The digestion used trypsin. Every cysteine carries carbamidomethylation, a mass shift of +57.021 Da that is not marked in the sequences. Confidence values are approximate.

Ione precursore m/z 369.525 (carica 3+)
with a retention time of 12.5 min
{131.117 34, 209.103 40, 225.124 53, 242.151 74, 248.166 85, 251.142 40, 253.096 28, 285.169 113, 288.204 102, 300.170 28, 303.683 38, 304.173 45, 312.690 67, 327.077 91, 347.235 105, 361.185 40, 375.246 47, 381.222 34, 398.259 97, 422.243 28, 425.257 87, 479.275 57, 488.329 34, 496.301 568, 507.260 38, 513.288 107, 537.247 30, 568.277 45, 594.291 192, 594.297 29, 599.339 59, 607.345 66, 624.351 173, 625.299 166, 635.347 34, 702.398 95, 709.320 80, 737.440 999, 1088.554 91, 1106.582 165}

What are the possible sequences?
RQLDSCVTK 99%

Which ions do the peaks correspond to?
y5 (594.291), b2 (285.169), b4 (513.288), y3 (347.235), b3 (398.259), y2 (248.166), y6 (709.320), y4 (507.260), b3-NH3 (381.222)

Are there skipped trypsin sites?
Cleavage did not occur after R1; the total is 1.

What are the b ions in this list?
b2, b3 and b4.